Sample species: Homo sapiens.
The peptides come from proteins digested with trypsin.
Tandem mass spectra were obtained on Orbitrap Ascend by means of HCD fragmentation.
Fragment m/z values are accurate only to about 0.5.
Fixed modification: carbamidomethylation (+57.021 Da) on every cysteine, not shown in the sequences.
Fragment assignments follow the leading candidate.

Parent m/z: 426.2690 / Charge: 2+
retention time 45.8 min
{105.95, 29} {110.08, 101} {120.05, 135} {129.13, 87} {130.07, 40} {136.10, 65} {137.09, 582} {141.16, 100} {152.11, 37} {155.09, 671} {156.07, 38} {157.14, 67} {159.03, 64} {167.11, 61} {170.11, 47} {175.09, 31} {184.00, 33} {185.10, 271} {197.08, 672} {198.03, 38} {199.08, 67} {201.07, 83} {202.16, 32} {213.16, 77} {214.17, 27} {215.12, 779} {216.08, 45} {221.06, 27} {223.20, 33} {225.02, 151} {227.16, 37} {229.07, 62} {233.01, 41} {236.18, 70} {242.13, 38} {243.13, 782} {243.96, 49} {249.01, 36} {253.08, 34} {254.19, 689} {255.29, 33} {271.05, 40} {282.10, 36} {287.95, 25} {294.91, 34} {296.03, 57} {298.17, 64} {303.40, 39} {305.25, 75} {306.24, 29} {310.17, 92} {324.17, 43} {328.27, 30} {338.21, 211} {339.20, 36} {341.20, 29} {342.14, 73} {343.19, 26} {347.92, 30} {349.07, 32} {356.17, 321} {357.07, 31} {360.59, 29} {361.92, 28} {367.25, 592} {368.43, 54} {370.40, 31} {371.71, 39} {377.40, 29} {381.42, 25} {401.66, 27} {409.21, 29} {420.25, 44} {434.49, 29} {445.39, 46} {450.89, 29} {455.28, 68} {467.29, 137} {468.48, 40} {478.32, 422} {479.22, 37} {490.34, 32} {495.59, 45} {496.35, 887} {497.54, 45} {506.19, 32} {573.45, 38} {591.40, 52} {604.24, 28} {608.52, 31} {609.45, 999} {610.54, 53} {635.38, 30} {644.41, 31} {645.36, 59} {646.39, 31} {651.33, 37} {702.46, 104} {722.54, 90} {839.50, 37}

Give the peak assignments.
609.45: y5, 496.35: y4, 243.13: b2, 215.12: a2, 254.19: y2, 155.09: y1, 367.25: y3, 137.09: y1-H2O, 356.17: b3, 338.21: b3-H2O, 225.02: b2-H2O, 467.29: b4-H2O, 722.54: y6, 236.18: y2-H2O, 368.43: y3 13C, 610.54: y5 13C, 591.40: y5-H2O, 497.54: y4 13C, 468.48: b4-H2O 13C, 357.07: b3 13C, 328.27: a3

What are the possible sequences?
ELLEIVK[+8.0142]
Match probability: 0.99

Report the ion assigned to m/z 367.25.
The peak at m/z 367.25 is the ion y3, which here means the last 3 residues (IVK), charge 1+.